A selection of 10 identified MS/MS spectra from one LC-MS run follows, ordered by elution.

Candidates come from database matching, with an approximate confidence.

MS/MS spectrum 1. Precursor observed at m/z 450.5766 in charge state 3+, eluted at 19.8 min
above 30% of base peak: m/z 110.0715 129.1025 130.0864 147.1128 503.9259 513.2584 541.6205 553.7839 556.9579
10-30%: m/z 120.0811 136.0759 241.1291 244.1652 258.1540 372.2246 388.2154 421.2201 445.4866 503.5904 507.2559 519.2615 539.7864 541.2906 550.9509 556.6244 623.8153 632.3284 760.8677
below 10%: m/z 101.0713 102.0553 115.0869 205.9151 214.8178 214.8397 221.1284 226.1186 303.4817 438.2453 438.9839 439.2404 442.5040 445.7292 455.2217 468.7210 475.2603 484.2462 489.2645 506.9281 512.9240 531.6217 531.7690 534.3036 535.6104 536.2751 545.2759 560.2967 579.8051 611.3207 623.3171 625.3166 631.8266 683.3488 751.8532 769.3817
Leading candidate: TRVFRDTTEPK - fairly high, 95%
Elemental formula: C58H96N18O19
Bond coverage: 5 of 10
Protein's organism: Mus musculus
Observed mass: 1348.708 Da
Stretches of unproven order: T1-R2, V3-D6
What each peak is:
imm. E	102.0553
imm. F	120.0811
y_1-H2O	129.1025
y_1-NH3	130.0864
y_1	147.1128
b_2-NH3	241.1291
y_2	244.1652
b_2	258.1540
b_6++	388.2154
b_8++	489.2645
b_9-NH3++	545.2759
b_9++	553.7839

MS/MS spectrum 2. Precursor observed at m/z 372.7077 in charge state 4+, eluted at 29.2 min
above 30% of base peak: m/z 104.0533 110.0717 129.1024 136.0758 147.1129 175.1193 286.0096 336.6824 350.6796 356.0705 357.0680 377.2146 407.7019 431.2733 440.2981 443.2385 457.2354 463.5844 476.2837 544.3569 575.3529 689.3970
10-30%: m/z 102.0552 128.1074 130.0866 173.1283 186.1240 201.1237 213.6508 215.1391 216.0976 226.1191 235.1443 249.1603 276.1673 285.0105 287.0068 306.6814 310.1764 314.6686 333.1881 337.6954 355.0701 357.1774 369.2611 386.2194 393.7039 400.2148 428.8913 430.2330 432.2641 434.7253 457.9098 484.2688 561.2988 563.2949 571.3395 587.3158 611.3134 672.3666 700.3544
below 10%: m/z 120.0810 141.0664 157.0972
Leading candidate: VTSRFAHNVVTTR - high, 99%
Elemental formula: C64H106N22O19
Bond coverage: 8 of 12
Protein's organism: Mus musculus
Observed mass: 1486.802 Da
Stretches of unproven order: S3-H7
What each peak is:
imm. H	110.0717
imm. F	120.0810
a_2	173.1283
y_1	175.1193
b_2	201.1237
y_2	276.1673
y_3	377.2146
b_7++	400.2148
b_8++	457.2354
y_12+++	463.5844
y_4	476.2837
y_5	575.3529
y_6-NH3	672.3666
y_6	689.3970
Probable second peptide in the scan: RIVAMIARGK, 3+, precursor 372.23. Ions: y_1 147.1129, b_3 369.2611, y_4 431.2733, b_4 440.2981, y_5 544.3569, b_5 571.3395

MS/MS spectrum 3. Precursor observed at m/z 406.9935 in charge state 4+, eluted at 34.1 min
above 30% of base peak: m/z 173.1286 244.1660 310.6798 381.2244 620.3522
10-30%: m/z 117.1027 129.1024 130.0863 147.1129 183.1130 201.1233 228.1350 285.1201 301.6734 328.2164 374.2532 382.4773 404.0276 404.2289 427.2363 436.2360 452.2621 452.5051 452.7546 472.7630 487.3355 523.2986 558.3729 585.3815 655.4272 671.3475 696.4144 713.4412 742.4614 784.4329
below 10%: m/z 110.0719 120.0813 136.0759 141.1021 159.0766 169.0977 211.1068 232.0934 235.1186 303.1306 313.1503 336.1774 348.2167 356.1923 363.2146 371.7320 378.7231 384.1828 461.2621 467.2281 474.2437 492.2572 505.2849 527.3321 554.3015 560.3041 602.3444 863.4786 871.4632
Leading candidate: VPQRTTSISPALARK - fairly high, 90%
Elemental formula: C70H125N23O21
Bond coverage: 6 of 14
Protein's organism: Mus musculus
Observed mass: 1623.945 Da
Stretches of unproven order: V1-I8, A13-R14
What each peak is:
y_1-H2O	129.1024
y_1-NH3	130.0863
y_1	147.1129
y_6++	328.2164
y_7++	371.7320
y_3	374.2532
y_4	487.3355
y_5	558.3729
y_6	655.4272
y_7	742.4614

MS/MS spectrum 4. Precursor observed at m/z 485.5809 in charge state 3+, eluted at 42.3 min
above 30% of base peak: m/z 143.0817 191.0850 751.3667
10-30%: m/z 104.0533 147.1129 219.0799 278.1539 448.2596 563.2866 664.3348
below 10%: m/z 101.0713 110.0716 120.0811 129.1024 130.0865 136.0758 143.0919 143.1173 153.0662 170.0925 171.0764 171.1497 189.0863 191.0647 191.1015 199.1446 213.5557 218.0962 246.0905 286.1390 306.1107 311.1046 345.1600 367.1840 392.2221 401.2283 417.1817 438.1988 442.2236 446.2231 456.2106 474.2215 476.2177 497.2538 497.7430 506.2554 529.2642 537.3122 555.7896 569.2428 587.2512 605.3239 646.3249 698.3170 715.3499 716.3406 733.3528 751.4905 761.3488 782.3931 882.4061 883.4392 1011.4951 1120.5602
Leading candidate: NMVVQTNMYARK - fairly high, 90%
Elemental formula: C61H103N19O18S2
Bond coverage: 7 of 11
Protein's organism: Mus musculus
Observed mass: 1453.721 Da
Stretches of unproven order: N1-M2, N7-M8, Y9-R11
What each peak is:
imm. Q	101.0713
imm. M	104.0533
y_1-H2O	129.1024
y_1-NH3	130.0865
imm. Y	136.0758
y_1	147.1129
a_2	218.0962
b_2	246.0905
b_3	345.1600
y_7++	442.2236
y_8-H2O++	497.2538
y_8-NH3++	497.7430
y_8++	506.2554
y_4	537.3122
y_9++	555.7896
y_10++	605.3239
y_6	782.3931
y_7	883.4392
y_8	1011.4951
Probable second peptide in the scan: SMSTDGLMK, 2+, precursor 485.22. Ions: b_2 219.0799, y_2 278.1539, b_3 306.1107, y_4 448.2596, y_5 563.2866, y_6 664.3348, y_7 751.3667, y_8 882.4061

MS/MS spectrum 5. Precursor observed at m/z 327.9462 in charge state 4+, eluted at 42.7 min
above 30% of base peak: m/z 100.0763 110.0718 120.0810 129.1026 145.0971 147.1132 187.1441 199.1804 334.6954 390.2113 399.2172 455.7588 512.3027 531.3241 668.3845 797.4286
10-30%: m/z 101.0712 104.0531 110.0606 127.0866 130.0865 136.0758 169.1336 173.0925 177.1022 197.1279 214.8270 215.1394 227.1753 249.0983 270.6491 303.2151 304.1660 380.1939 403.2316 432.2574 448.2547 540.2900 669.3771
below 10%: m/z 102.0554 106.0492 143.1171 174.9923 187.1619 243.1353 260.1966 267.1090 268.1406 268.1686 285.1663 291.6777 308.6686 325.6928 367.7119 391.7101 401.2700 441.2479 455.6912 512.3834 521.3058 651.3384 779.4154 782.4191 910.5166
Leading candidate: ATLLLEHVERK - high, 99%
Elemental formula: C58H101N17O17
Bond coverage: 9 of 10
Protein's organism: Mus musculus
Observed mass: 1307.756 Da
Stretches of unproven order: A1-T2
What each peak is:
imm. E	102.0554
imm. H	110.0718
y_1-H2O	129.1026
y_1-NH3	130.0865
a_2	145.0971
y_1	147.1132
b_2	173.0925
int(TL-CO)	187.1441
int(TL-H2O)	197.1279
int(LL-CO)	199.1804
int(TL)	215.1394
int(LL)	227.1753
int(LE)	243.1353
int(EH-H2O)	249.0983
int(EH)	267.1090
b_3-H2O	268.1686
y_2	303.2151
y_5-H2O++	325.6928
y_5++	334.6954
int(LEH)	380.1939
y_6-H2O++	390.2113
y_6++	399.2172
y_3	432.2574
y_7++	455.7588
y_8++	512.3027
y_4	531.3241
y_5	668.3845
y_6-H2O	779.4154
y_6	797.4286
y_7	910.5166

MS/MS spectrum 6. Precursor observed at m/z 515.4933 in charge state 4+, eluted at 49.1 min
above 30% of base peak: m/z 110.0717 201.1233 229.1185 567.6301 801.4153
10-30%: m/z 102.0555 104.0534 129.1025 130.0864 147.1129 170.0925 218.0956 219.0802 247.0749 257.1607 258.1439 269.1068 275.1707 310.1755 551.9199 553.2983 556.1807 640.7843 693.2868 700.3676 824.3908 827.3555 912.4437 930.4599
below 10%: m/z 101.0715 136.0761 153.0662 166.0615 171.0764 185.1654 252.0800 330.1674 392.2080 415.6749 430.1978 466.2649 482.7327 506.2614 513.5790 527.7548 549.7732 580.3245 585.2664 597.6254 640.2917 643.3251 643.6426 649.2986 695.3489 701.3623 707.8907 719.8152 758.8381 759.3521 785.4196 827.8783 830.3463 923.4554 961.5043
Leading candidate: MHARDFTVSALHGDMDQK - fairly high, 90%
Elemental formula: C86H135N27O28S2
Bond coverage: 8 of 17
Protein's organism: Mus musculus
Observed mass: 2057.944 Da
Stretches of unproven order: A3-T7, V8-L11, G13-D14, M15-D16
What each peak is:
imm. Q	101.0715
imm. M	104.0534
imm. H	110.0717
y_1-H2O	129.1025
y_1-NH3	130.0864
y_1	147.1129
y_2-H2O	257.1607
y_2-NH3	258.1439
b_2	269.1068
y_2	275.1707
y_7++	415.6749
b_7++	430.1978
y_17++++	482.7327
b_14+++	513.5790
y_16+++	597.6254
y_6	693.2868
y_7	830.3463
Probable second peptide in the scan: NMQDMVEDYRNK, 3+, precursor 514.90. Ions: y_4 580.3245, y_5 695.3489, y_6 824.3908, y_7 923.4554

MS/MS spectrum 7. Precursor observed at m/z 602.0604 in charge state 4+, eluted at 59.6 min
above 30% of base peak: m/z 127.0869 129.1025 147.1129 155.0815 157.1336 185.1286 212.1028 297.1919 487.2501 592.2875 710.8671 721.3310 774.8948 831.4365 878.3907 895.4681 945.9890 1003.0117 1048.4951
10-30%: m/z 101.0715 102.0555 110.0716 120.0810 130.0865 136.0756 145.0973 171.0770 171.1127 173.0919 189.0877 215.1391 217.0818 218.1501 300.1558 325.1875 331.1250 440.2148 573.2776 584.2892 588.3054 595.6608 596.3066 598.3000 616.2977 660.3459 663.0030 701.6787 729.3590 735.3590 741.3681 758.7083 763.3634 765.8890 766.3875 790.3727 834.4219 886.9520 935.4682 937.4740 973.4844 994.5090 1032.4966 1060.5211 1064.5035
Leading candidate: LATDNTQLQTRVETLECERGK - high, 99%
Elemental formula: C98H169N31O37S
Bond coverage: 15 of 20
Protein's organism: Mus musculus
Observed mass: 2404.212 Da
Stretches of unproven order: L1-A2, R11-V12, C17-G20
What each peak is:
imm. Q	101.0715
imm. E	102.0555
y_1-H2O	129.1025
y_1-NH3	130.0865
int(AT-CO)	145.0973
y_1	147.1129
int(AT-H2O)	155.0815
a_2	157.1336
int(AT)	173.0919
b_2	185.1286
int(TD-CO)	189.0877
int(TL)	215.1391
int(TD)	217.0818
int(TDN)	331.1250
y_5	592.2875
b_6	616.2977
y_11++	660.3459
y_12++	710.8671
y_6	721.3310
y_13-H2O++	765.8890
y_13-NH3++	766.3875
y_13++	774.8948
y_14++	831.4365
y_7	834.4219
y_15-NH3++	886.9520
y_15++	895.4681
y_8	935.4682
y_16-NH3++	937.4740
y_16++	945.9890
y_17-NH3++	994.5090
y_17++	1003.0117
y_18++	1060.5211
y_9	1064.5035

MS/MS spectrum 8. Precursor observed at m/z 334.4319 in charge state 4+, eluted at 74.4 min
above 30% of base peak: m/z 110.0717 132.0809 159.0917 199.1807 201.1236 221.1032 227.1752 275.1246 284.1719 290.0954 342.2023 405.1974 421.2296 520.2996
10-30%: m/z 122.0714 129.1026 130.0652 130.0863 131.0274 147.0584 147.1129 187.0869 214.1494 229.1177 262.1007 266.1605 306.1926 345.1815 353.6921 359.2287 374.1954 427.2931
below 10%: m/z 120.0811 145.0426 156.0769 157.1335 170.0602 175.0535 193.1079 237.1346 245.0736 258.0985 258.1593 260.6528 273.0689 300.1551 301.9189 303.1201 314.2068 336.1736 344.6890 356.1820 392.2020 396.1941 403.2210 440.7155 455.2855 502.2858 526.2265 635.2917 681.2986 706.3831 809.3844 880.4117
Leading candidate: ILDIACWVHHK - high, 99%
Elemental formula: C62H95N17O14S
Bond coverage: 9 of 10
Protein's organism: Mus musculus
Observed mass: 1333.698 Da
Stretches of unproven order: none
What each peak is:
imm. H	110.0717
y_1-H2O	129.1026
y_1-NH3	130.0863
int(AC-CO)	147.0584
y_1	147.1129
imm. W	159.0917
int(AC)	175.0535
a_2	199.1807
int(LD-CO)	201.1236
b_2	227.1752
int(LD)	229.1177
int(VH)	237.1346
y_4++	260.6528
int(CW-CO)	262.1007
y_2-H2O	266.1605
int(HH)	275.1246
y_2	284.1719
int(CW)	290.0954
int(DIA)	300.1551
a_3	314.2068
b_3	342.2023
y_5-NH3++	345.1815
y_5++	353.6921
int(VHH)	374.1954
y_3-H2O	403.2210
y_6++	405.1974
y_3	421.2296
a_4	427.2931
y_7++	440.7155
b_4	455.2855
y_4-H2O	502.2858
y_4	520.2996
int(CWVH)	526.2265
y_5	706.3831
y_6	809.3844

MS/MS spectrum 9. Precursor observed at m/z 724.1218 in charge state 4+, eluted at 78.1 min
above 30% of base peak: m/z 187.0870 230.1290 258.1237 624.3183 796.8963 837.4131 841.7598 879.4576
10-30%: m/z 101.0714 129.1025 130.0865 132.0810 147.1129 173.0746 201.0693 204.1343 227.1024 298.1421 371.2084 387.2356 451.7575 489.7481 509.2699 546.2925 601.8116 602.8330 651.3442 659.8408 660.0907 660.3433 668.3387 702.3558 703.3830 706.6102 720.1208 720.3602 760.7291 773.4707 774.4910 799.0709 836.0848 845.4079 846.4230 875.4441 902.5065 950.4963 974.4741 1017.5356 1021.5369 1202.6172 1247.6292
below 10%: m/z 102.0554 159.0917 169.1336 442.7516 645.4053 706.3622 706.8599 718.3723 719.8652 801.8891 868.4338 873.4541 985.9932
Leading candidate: AWLQDAHRLLSGEDVGQDEGATRALGK - high, 99%
Elemental formula: C123H197N39O42
Bond coverage: 17 of 26
Protein's organism: Mus musculus
Observed mass: 2892.458 Da
Stretches of unproven order: A6-R8, G12-D14, G16-Q17, G20-A21, T22-L25
What each peak is:
imm. Q	101.0714
imm. E	102.0554
y_1-H2O	129.1025
y_1-NH3	130.0865
y_1	147.1129
imm. W	159.0917
y_2	204.1343
a_2	230.1290
b_2	258.1237
b_3	371.2084
y_8++	387.2356
y_9-H2O++	442.7516
y_9++	451.7575
b_8++	489.7481
y_10++	509.2699
b_9++	546.2925
y_12++	601.8116
b_10++	602.8330
y_6	645.4053
y_13++	651.3442
y_25++++	659.8408
y_25++++ M+1	660.0907
y_25++++ M+2	660.3433
y_26++++	706.3622
y_26++++ M+1	706.6102
y_26++++ M+2	706.8599
prec-NH3++++	719.8652
prec-NH3++++ M+1	720.1208
y_22+++	760.7291
y_8	773.4707
b_14++	796.8963
y_23+++	799.0709
y_16++	801.8891
y_24+++	841.7598
y_17++	845.4079
b_15++	846.4230
y_25+++	879.4576
y_9	902.5065
y_10	1017.5356
y_12	1202.6172

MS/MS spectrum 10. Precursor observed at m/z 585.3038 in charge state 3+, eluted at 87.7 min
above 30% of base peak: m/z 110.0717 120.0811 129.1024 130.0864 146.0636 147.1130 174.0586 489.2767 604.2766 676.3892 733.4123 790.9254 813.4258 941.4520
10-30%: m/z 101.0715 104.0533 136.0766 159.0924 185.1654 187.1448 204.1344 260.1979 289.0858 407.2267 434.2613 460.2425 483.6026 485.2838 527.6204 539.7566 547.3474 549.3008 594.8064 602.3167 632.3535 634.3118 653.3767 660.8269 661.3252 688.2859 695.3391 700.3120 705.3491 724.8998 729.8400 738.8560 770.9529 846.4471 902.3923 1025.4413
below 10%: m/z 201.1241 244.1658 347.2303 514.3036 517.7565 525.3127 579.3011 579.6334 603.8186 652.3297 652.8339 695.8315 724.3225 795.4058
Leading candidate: [Acetyl]-MDPSRAIQHEISSLK - high, 99%
Elemental formula: C74H124N22O25S
Bond coverage: 10 of 14
Protein's organism: Mus musculus
Observed mass: 1752.890 Da
Stretches of unproven order: P3-A6, I7-Q8
What each peak is:
imm. Q	101.0715
imm. M	104.0533
imm. H	110.0717
y_1-H2O	129.1024
y_1-NH3	130.0864
a_1	146.0636
y_1	147.1130
b_1	174.0586
int(IS)	201.1241
y_2	260.1979
b_2	289.0858
y_3	347.2303
y_7++	407.2267
y_4	434.2613
y_13+++	489.2767
int(PSRAI)	525.3127
y_14+++	527.6204
b_9++	539.7566
y_5	547.3474
prec-H2O+++	579.3011
prec-NH3+++	579.6334
b_10++	604.2766
int(PSRAIQ)	653.3767
b_11++	660.8269
b_11++ M+1	661.3252
y_6	676.3892
b_12-H2O++	695.3391
b_12-NH3++	695.8315
b_6	700.3120
y_13-NH3++	724.8998
y_13++	733.4123
b_13-H2O++	738.8560
y_14++	790.9254
b_8	941.4520

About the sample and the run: Organism of origin: Mus musculus. Sample details: strain: C57BL/10J; extract: SDS lysate, MED FASP LysC and trypsin digest. Digested with trypsin. For these measurements the instrument was Q Exactive HF and fragmentation was done by HCD.